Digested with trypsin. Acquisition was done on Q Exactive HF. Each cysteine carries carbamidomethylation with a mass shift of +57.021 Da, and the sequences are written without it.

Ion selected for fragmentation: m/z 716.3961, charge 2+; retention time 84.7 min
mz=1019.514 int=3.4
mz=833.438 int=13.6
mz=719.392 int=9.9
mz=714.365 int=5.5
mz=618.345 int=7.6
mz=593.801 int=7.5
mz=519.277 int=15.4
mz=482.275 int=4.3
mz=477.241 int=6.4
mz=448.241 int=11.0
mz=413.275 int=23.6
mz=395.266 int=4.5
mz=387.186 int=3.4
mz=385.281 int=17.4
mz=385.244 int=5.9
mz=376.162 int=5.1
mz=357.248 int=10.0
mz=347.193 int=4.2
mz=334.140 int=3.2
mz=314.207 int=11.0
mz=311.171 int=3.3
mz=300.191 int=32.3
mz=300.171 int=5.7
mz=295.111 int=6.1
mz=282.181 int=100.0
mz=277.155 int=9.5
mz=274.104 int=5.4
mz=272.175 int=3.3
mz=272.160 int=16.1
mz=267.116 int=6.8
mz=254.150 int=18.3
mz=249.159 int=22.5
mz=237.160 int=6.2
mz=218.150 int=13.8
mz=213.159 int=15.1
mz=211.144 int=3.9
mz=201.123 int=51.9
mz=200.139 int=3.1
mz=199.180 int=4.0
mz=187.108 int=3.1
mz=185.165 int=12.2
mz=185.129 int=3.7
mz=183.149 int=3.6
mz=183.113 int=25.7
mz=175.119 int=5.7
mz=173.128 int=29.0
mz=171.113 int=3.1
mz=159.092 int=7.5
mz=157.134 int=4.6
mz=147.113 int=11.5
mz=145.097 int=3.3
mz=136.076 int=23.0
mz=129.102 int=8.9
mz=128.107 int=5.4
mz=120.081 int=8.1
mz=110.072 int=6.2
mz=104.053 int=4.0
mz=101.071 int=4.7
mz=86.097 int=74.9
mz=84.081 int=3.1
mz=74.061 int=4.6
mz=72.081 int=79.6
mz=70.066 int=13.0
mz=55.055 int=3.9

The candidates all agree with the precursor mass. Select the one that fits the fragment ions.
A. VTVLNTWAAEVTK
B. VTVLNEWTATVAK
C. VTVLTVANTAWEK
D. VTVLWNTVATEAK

Choice D (VTVLWNTVATEAK). Matched fragment ions of the b and y series: 6 for A, 6 for B, 5 for C and 12 for D.

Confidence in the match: secure, 99%
Peak identities: Imm-V = 72.08, Imm-T = 74.06, Imm-K-NH3 = 84.08, Imm-L/I = 86.10, y1-H2O = 129.10, y1 = 147.11, Imm-W = 159.09, internal VA = 171.11, a2 = 173.13, b2-H2O = 183.11, internal VL-CO = 185.17, y2-H2O = 200.14, b2 = 201.12, internal VL = 213.16, y2 = 218.15, internal TVA-H2O = 254.15, internal TVA = 272.16, internal LW-CO = 272.18, b3-H2O = 282.18, internal LW = 300.17, b3 = 300.19, internal TVL = 314.21, y3 = 347.19, a4 = 385.28, b4-H2O = 395.27, b4 = 413.28, y4 = 448.24, y5 = 519.28, y6 = 618.35, y7 = 719.39, y8 = 833.44, y9 = 1019.51